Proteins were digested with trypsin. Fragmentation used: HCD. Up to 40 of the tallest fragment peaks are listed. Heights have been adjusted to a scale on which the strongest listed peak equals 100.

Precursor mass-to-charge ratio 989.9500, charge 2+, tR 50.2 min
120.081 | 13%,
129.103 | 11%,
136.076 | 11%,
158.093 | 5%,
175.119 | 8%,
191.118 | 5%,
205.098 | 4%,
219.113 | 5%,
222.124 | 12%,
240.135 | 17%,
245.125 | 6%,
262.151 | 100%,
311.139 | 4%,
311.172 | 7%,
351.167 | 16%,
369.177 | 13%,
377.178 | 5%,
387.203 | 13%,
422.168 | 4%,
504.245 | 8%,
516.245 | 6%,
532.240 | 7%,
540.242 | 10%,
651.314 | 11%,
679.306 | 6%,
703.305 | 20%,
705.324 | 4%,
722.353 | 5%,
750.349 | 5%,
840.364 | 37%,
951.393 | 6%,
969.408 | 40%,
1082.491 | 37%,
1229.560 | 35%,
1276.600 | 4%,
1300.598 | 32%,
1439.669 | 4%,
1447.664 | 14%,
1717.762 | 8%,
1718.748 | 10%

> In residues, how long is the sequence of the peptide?
Length: 15 residues.

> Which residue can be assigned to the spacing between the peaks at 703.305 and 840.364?
Observed difference: 137.059. Matching residue: histidine (H). Residue mass: 137.059.

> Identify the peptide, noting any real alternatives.
* [Gln->pyro-Glu]-QKEYFAFIEHYYDSR: very strong, 99%

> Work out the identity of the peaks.
* 120.081 = Imm-F
* 136.076 = Imm-Y
* 158.093 = y(1)-NH3+
* 175.119 = y(1)+
* 191.118 = internal FA-CO
* 219.113 = internal FA
* 222.124 = b(2)-H2O+
* 240.135 = b(2)+
* 245.125 = y(2)-NH3+
* 262.151 = y(2)+
* 311.139 = internal YF
* 351.167 = b(3)-H2O+
* 369.177 = b(3)+
* 377.178 = y(3)+
* 504.245 = a(4)+
* 532.240 = b(4)+
* 540.242 = y(4)+
* 651.314 = a(5)+
* 679.306 = b(5)+
* 703.305 = y(5)+
* 722.353 = a(6)+
* 750.349 = b(6)+
* 840.364 = y(6)+
* 951.393 = y(7)-H2O+
* 969.408 = y(7)+
* 1082.491 = y(8)+
* 1229.560 = y(9)+
* 1276.600 = b(10)+
* 1300.598 = y(10)+
* 1439.669 = b(11)+
* 1447.664 = y(11)+
* 1717.762 = b(13)+

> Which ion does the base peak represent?
The peak at m/z 262.151 comes from y(2)+, that is, the last 2 residues (SR), charge 1+.

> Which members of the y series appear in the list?
y1, y2, y3, y4, y5, y6, y7, y8, y9, y10 and y11.

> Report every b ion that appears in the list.
b2, b3, b4, b5, b6, b10, b11 and b13.